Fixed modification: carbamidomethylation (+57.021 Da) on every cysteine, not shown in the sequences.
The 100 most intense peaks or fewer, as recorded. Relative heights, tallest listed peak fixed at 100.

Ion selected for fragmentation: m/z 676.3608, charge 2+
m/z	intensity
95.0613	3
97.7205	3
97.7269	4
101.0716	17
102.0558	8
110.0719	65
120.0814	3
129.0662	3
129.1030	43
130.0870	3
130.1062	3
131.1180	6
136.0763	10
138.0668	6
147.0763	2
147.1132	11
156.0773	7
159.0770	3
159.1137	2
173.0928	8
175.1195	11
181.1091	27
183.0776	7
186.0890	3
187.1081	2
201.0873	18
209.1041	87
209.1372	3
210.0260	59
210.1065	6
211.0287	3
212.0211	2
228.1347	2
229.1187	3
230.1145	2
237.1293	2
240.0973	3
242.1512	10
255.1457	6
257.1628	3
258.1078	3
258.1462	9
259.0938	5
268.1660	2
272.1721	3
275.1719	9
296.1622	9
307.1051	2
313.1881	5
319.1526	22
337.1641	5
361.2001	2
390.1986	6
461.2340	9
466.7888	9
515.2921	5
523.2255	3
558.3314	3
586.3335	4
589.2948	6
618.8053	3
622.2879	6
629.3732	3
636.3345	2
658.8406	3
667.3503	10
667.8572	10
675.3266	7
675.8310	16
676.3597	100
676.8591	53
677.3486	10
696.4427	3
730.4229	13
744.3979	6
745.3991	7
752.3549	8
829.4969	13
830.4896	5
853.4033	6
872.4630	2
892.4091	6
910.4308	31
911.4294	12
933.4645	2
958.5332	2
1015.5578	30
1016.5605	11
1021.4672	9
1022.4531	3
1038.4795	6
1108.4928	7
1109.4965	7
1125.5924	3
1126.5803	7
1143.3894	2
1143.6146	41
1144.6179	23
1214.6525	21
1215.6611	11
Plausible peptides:
- HAQGEVTAGINVR [near certain]
PTMs: none | Theoretical neutral mass: 1350.7004 Da | Error: +4.9 ppm | Backbone bonds with an ion: 9 of 12 | Protein match: T-complex protein 1 subunit delta (NEMVEDRAFT_v1g176357, A7T288) | Position in protein: 431-443 | Protein's organism: Nematostella vectensis | Order not shown by the fragments: G9-V12
Annotated peaks: y1+ (175.1195) | y5+ (558.3314) | y6+ (629.3732) | y7+ (730.4229) | y8+ (829.4969) | y9+ (958.5332) | y10+ (1015.5578) | y11+ (1143.6146) | y12+ (1214.6525) | b2+ (209.1041) | b3+ (337.1641) | b5+ (523.2255) | b6+ (622.2879) | b12++ (589.2948) | y2-NH3+ (257.1628) | y11-H2O+ (1125.5924) | y11-NH3+ (1126.5803) | b3-H2O+ (319.1526) | a2+ (181.1091) | precursor-H2O++ (667.3503) | precursor++ (676.3597) | int AG (129.0662) | int TA (173.0928) | int QG (186.0890) | int IN (228.1347) | int EV (229.1187) | int TAG (230.1145) | int AGI (242.1512) | Imm-Q (101.0716) | Imm-E (102.0558) | Imm-H (110.0719) | b2+ isotope (210.1065) | precursor-H2O++ isotope (667.8572) | precursor++ isotope (676.8591) | y10+ isotope (1016.5605) | y11+ isotope (1144.6179) | y12+ isotope (1215.6611)

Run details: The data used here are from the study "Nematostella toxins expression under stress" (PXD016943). Species of origin: Nematostella vectensis. Sample conditions: material: whole polyps (3 females pooled); strain: North Carolina population; treatment: control (20 °C, normal conditions). The proteins underwent trypsin digestion. Fragmentation was carried out by HCD, with Q Exactive as the instrument.